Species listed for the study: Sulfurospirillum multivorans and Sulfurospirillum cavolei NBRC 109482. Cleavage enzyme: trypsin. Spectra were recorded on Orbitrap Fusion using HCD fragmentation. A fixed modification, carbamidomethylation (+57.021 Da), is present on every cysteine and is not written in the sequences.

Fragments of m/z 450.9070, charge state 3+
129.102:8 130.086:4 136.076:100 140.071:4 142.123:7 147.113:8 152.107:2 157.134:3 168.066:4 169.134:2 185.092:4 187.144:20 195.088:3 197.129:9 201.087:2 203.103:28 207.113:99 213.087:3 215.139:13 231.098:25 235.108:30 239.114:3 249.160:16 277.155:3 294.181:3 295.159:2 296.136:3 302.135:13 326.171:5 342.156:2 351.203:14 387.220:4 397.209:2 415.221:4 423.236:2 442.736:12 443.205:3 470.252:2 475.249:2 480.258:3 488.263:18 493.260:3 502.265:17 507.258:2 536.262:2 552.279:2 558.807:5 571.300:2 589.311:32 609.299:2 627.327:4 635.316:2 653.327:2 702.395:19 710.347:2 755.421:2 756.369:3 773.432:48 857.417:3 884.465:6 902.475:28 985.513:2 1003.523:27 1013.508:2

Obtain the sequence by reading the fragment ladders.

A neutral mass of 1349.699 Da follows from the precursor at m/z 450.9070 with charge 3+.

y series, read from the C-terminus, beginning at water plus a proton (19.018):
y1 147.113: +128.095 = K
y2 294.181: +147.068 = F
y3 351.203: +57.022 = G
y4 488.263: +137.060 = H
y5 589.311: +101.048 = T
y6 702.395: +113.084 = L/I
y7 773.432: +71.037 = A
y8 902.475: +129.043 = E
y9 1003.523: +101.048 = T
From the final y ion to the whole peptide (MH+): 347.18 = an unread stretch

These steps get as far as <gap 347.18>TEALTHGFK, leaving the gaps open. L is written for L/I.

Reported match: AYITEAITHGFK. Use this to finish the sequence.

347.18 = AYI (calculated 347.185)
The peptide's calculated mass is 1349.698 Da.

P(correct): 99%
Annotation:
y1 147.113
y2 294.181
y3 351.203
y4 488.263
y5 589.311
y5²⁺ 295.159
y6 702.395
y7 773.432
y7²⁺ 387.220
y8 902.475
y9 1003.523
y9²⁺ 502.265
y10²⁺ 558.807
b2 235.108
y1-H2O 129.102
y1-NH3 130.086
y2-NH3 277.155
y4-H2O 470.252
y5-H2O 571.300
y7-H2O 755.421
y8-H2O 884.465
y8-H2O²⁺ 442.736
y9-H2O 985.513
y9-H2O²⁺ 493.260
a2 207.113
int(IT-CO) 187.144
int(HG) 195.088
int(IT-H2O) 197.129
int(EA) 201.087
int(TE-CO) 203.103
int(TE-H2O) 213.087
int(IT) 215.139
int(TE) 231.098
int(TH) 239.114
int(THG) 296.136
int(TEA) 302.135
int(HGF) 342.156
int(ITEA) 415.221
int(AITH) 423.236
int(THGF) 443.205
immonium Y 136.076